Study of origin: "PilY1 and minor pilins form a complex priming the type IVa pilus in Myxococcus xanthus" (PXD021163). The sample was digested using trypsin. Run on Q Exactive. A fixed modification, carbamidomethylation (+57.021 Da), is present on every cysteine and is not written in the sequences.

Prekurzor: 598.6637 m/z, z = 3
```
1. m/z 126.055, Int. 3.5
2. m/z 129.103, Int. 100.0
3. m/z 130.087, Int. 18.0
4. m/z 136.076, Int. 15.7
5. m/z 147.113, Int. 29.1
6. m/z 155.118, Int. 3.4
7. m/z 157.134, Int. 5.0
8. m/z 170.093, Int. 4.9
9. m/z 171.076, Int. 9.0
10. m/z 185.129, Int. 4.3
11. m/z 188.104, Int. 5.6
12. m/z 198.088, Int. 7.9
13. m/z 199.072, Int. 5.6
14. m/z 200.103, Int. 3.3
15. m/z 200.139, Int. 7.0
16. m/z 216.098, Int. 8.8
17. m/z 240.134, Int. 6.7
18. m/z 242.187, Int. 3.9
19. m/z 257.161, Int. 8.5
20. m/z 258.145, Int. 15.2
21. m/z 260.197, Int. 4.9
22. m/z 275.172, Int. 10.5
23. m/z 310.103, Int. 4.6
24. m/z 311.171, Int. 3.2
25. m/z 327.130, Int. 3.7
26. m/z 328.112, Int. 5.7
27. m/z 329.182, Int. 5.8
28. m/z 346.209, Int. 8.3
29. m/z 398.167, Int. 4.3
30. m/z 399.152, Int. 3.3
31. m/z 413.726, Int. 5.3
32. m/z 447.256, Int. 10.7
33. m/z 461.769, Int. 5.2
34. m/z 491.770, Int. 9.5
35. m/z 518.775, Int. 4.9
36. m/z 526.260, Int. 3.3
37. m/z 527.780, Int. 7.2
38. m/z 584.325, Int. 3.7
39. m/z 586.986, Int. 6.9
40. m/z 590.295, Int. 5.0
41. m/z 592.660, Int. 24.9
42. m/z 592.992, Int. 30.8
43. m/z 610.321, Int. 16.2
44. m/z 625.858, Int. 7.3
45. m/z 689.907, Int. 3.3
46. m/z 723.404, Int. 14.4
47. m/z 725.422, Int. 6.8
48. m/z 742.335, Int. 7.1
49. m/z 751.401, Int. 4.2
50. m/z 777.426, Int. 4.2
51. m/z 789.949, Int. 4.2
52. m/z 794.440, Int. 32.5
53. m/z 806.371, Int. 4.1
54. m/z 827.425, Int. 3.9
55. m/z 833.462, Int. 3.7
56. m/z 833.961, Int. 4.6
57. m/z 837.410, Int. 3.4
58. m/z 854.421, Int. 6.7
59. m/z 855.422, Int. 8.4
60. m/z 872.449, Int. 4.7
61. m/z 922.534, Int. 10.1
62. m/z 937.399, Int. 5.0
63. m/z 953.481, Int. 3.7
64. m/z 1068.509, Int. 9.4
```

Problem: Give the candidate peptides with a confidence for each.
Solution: QSEAKTNLKALYTAQK
Est. probability: 0.99

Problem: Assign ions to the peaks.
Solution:
129.103,y1-H2O
130.087,y1-NH3
136.076,Imm-Y
147.113,y1
157.134,int(AL-CO)
185.129,int(AL)
188.104,a2
198.088,b2-H2O
199.072,b2-NH3
200.103,int(AQ)
200.139,int(AK)
216.098,b2
242.187,int(LK)
257.161,y2-H2O
258.145,y2-NH3
275.172,y2
327.130,b3-H2O
328.112,b3-NH3
329.182,y3-NH3
346.209,y3
398.167,b4-H2O
399.152,b4-NH3
447.256,y4
461.769,y8(2+)
491.770,b9-H2O(2+)
526.260,b5-H2O
527.780,b10-NH3(2+)
584.325,b11-NH3(2+)
592.660,precursor-H2O(3+)
592.992,precursor-NH3(3+)
610.321,y5
625.858,y11(2+)
689.907,y12(2+)
723.404,y6
725.422,y13(2+)
742.335,b7-NH3
751.401,b14-H2O(2+)
789.949,y14(2+)
794.440,y7
833.462,y15(2+)
833.961,y15(2+) isotope
855.422,b8-NH3
872.449,b8
922.534,y8

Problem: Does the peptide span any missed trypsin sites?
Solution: n = 2; after K5 and K9.

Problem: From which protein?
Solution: Type IV major pilin protein PilA (pilA, Q59589), residues 45 to 60.

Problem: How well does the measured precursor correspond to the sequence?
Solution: The theoretical value, m/z 598.6634, yields a relative error of +0.5 ppm.